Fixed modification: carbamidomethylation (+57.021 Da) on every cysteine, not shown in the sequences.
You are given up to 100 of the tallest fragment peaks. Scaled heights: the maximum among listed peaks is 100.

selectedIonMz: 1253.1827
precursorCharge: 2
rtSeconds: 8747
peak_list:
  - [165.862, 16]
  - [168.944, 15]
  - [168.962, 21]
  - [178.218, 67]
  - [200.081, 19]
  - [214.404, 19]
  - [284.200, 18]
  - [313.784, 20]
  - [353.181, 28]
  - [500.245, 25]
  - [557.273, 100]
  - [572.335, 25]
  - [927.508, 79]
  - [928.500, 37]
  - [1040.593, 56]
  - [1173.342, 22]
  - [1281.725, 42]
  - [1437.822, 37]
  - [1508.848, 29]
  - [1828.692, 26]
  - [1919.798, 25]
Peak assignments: 927.508 y8+, 1040.593 y9+, 1281.725 y12+, 1437.822 y14+, 1508.848 y15+, 353.181 b4+, 500.245 b5+, 557.273 b6+
Possible peptides:
  [Glu->pyro-Glu]-EAGLFGLVNNAGVAGIIGPTPWLTR, probability 35%
  other, probability 65%
Observed mass: 2504.351 Da

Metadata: The sample is from Homo sapiens. Recorded for this sample: material: retinal pigment epithelium, organelle-enriched fraction; clinical group: no AMD (Minnesota Grading System stage 1). Cleaved with trypsin. The instrument in this experiment was Orbitrap Fusion Lumos.